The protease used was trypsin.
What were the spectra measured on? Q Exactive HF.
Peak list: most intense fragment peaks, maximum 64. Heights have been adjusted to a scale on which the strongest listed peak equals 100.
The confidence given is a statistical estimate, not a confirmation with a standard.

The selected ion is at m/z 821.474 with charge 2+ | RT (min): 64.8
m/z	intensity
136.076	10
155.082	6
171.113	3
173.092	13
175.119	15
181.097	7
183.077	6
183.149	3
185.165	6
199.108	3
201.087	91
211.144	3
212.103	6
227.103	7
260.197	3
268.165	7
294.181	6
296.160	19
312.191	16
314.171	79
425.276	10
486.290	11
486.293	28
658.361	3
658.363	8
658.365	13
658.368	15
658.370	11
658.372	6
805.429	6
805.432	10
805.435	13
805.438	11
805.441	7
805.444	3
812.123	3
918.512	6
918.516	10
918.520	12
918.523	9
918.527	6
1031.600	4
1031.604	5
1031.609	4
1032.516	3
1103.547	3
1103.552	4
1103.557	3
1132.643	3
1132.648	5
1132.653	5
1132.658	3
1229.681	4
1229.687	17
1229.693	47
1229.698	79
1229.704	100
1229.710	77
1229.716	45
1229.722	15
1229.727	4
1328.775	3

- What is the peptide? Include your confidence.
  #1 EALVPTLLFPFAAPR (very high)

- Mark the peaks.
  y1 175.119
y6 658.368
y7 805.435
y8 918.520
y9 1031.604
y10 1132.653
y11 1229.704
y12 1328.775
b2 201.087
b3 314.171
b2-H2O 183.077
b3-H2O 296.160
a2 173.092
internal PT-CO 171.113
internal PT-H2O 181.097
internal PT 199.108
internal PTL-H2O 294.181
internal PTL 312.191
internal PTLL 425.276

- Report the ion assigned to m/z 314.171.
  The signal at m/z 314.171 corresponds to b3, namely the first 3 residues (EAL), charge 1+.

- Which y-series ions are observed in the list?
  y1, y6, y7, y8, y9, y10, y11 and y12.

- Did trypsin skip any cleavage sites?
  Count: 0.

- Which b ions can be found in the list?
  b2 and b3.